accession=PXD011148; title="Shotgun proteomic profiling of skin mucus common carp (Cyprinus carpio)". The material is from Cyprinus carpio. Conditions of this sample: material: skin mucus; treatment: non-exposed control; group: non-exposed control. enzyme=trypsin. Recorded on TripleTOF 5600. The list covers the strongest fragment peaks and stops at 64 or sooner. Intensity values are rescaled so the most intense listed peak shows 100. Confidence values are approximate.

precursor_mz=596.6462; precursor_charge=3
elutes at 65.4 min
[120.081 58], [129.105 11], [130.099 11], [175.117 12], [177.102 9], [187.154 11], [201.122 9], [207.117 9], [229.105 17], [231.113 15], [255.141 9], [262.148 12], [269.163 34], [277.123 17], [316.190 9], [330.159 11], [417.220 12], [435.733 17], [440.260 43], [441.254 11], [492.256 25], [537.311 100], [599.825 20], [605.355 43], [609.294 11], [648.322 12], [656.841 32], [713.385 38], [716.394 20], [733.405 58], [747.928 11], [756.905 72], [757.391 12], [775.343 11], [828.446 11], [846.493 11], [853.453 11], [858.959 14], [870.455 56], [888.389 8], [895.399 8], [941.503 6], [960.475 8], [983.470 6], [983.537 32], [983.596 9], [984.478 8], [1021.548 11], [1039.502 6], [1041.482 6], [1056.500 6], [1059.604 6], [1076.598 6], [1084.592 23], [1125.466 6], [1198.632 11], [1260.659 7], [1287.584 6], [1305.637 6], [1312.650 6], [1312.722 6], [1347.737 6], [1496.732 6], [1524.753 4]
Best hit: AGFSLNNTLHQIMVSR [99%]
PTMs: none | Monoisotopic mass: 1786.9148 Da | Mass error: +1.1 ppm | Intensity explained: 49% | Bond coverage: 13 of 15 | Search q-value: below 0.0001
Explained peaks: 175.117 y1+, 262.148 y2+, 492.256 y4+, 605.355 y5+, 733.405 y6+, 870.455 y7+, 435.733 y7++, 983.537 y8+, 1084.592 y9+, 1198.632 y10+, 599.825 y10++, 656.841 y11++, 713.385 y12++, 756.905 y13++, 858.959 y15++, 648.322 y11-NH3++, 201.122 SL internal, 120.081 immonium F